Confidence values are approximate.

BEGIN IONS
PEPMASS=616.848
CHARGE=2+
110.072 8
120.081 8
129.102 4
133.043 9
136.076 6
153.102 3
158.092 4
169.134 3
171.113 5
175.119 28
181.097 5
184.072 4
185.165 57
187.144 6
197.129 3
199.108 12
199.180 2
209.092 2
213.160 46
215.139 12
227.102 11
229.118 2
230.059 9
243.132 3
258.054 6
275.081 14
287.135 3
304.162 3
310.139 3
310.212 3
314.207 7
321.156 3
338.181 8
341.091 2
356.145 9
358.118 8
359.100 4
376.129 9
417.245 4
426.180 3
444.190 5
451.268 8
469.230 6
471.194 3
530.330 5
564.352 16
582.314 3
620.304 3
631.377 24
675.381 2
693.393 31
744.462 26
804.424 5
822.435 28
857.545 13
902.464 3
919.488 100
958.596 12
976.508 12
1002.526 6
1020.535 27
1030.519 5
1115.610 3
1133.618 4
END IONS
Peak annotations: 175.119 y1 | 338.181 y2 | 451.268 y3 | 564.352 y4 | 693.393 y5 | 822.435 y6 | 919.488 y7 | 1020.535 y8 | 1133.618 y9 | 213.160 b2 | 314.207 b3 | 158.092 y1-NH3 | 321.156 y2-NH3 | 675.381 y5-H2O | 804.424 y6-H2O | 902.464 y7-NH3 | 1002.526 y8-H2O | 1115.610 y9-H2O | 185.165 a2 | 171.113 int. TP-CO | 181.097 int. TP-H2O | 187.144 int. LT-CO | 197.129 int. LT-H2O | 199.108 int. TP | 209.092 int. PE-H2O | 215.139 int. LT | 227.102 int. PE | 243.132 int. EL | 356.145 int. PEE | 469.230 int. PEEL | 582.314 int. PEELL | 136.076 imm. Y
Plausible peptides:
  VLTPEELLYR (prob. 0.99)
Modified residues: none
Chemical formula: C57H93N13O17
Monoisotopic mass: 1231.6812 Da
Cleavages seen: 9 of 9
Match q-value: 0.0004

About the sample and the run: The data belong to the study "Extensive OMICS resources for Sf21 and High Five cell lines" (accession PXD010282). Species listed for the study: Spodoptera frugiperda and Trichoplusia ni. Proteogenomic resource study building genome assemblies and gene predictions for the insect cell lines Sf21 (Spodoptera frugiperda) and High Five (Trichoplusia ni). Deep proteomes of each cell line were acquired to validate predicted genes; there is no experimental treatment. Sample conditions: strain: Sf21; material: cells; extract: tryptic peptides, high pH reversed-phase prefractionated; method: MaxQuant Andromeda peak list, HCD FTMS. Proteins were proteolysed with trypsin. Fragments with a clear isotope pattern were recalculated as singly charged ions.